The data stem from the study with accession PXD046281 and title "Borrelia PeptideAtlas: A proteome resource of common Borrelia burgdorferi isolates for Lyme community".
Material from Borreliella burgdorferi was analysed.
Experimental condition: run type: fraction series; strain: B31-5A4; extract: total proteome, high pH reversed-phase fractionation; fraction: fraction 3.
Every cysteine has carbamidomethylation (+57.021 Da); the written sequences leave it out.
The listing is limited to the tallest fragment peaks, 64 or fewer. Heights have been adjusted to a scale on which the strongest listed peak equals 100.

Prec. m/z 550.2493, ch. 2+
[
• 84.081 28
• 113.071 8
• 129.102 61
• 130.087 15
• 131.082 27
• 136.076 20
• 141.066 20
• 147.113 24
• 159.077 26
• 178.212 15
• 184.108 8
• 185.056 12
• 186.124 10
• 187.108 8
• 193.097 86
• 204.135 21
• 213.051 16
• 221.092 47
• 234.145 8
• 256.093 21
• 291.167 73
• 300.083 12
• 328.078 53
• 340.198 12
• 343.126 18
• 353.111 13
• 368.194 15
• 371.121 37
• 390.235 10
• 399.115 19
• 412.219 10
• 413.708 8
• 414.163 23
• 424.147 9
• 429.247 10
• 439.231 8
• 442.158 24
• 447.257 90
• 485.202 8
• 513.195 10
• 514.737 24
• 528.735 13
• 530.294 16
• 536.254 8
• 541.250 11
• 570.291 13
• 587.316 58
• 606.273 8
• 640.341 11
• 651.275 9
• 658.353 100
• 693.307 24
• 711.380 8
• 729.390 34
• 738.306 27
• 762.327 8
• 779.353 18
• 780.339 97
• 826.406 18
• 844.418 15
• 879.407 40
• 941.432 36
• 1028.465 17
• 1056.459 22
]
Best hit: GYVSSEQN[+0.9840]SK
Confidence: high
Competing matches: GYVSSEQ[+0.9840]NSK - very low
The peaks do not settle the modification site.
PTMs: deamidation on N8 | Chemical formula: C45H70N12O20 | Precursor mass error: +1.0 ppm
Peak assignments (first sequence):
  147.113 y1
  234.145 y2
  606.273 y5
  693.307 y6
  780.339 y7
  879.407 y8
  221.092 b2
  129.102 y1-H2O
  130.087 y1-NH3
  762.327 y7-H2O
  193.097 a2
  541.250 p-H2O²⁺
  84.081 imm. K-NH3
  136.076 imm. Y